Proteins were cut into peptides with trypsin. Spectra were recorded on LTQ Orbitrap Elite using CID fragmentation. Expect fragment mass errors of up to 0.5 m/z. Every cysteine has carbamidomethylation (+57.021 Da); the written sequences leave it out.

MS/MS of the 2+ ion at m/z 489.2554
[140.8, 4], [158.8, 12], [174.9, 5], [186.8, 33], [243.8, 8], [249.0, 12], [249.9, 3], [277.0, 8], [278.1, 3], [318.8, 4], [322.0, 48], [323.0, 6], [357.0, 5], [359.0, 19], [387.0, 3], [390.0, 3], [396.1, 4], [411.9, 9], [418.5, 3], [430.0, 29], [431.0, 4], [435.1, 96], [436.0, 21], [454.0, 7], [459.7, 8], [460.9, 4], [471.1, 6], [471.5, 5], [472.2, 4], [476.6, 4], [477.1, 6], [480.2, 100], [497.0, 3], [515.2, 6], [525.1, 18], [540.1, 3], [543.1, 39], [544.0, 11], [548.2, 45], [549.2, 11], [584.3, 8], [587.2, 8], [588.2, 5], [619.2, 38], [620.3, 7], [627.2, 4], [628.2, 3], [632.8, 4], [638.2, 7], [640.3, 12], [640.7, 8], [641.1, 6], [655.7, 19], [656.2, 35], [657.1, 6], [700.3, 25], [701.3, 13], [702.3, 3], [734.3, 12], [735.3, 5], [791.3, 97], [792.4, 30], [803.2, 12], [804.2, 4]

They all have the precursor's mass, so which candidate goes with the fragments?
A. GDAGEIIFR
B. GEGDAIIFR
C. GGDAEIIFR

Best fit: B

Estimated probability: 99%
Interpreted peaks:
- 158.8: a2
- 174.9: y1
- 186.8: b2
- 243.8: b3
- 322.0: y2
- 359.0: b4
- 396.1: y7²⁺
- 430.0: b5
- 431.0: b5 iso1
- 435.1: y3
- 436.0: y3 iso1
- 480.2: p-H2O²⁺
- 525.1: b6-H2O
- 543.1: b6
- 544.0: b6 iso1
- 548.2: y4
- 549.2: y4 iso1
- 619.2: y5
- 620.3: y5 iso1
- 638.2: b7-H2O
- 656.2: b7
- 657.1: b7 iso1
- 734.3: y6
- 735.3: y6 iso1
- 791.3: y7
- 792.4: y7 iso1
- 803.2: b8
- 804.2: b8 iso1